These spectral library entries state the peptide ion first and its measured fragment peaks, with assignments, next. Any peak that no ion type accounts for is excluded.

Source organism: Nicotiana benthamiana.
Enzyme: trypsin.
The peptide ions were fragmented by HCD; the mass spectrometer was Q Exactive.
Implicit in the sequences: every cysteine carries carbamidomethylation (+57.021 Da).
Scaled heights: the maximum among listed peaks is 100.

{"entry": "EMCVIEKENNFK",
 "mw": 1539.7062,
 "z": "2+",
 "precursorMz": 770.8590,
 "mz": [232.111, 233.094, 243.079, 260.106, 261.089, 294.180, 373.189, 391.146, 403.110, 408.223, 421.119, 492.192, 502.172, 511.267, 520.185, 522.264, 615.267, 632.307, 640.817, 651.304, 706.340, 761.400, 761.848, 779.402, 890.430, 891.423, 908.445, 1001.443, 1003.514, 1004.506, 1021.528, 1103.575, 1120.601, 1247.534, 1263.596, 1280.621, 1394.614],
 "ab": [21.4, 35.3, 8.7, 18.0, 16.8, 19.1, 8.0, 5.8, 60.9, 9.4, 54.2, 5.4, 15.8, 6.2, 15.4, 26.9, 9.2, 6.8, 47.0, 22.3, 10.0, 7.9, 38.7, 41.5, 13.2, 14.4, 77.7, 6.1, 5.6, 17.8, 100.0, 6.0, 42.2, 7.0, 9.1, 34.6, 5.0],
 "assignment": ["internal CV-CO", "a2", "b2-H2O", "internal CV", "b2", "y2", "internal CVI", "internal MCV", "b3-H2O", "y3", "b3", "a4", "b4-H2O", "y8^2", "b4", "y4", "b5-H2O", "y10-NH3^2", "y10^2", "y5", "y11^2", "y6-H2O", "p-H2O^2", "y6", "y7-H2O", "y7-NH3", "y7", "b8-H2O", "y8-H2O", "y8-NH3", "y8", "y9-NH3", "y9", "b10", "y10-NH3", "y10", "b11"]}
Chance of being right: 0.99

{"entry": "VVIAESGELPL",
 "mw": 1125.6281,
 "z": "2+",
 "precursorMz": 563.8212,
 "mz": [171.149, 199.143, 211.143, 229.154, 312.227, 314.171, 342.238, 413.238, 512.307, 656.358, 785.405],
 "ab": [13.7, 14.3, 4.6, 100.0, 4.0, 2.9, 3.4, 4.1, 3.8, 3.5, 8.7],
 "assignment": ["a2", "b2", "y2-H2O", "y2", "b3", "internal IAE", "y3", "internal VIAE", "b5", "b7", "b8"]}
Chance of being right: 0.99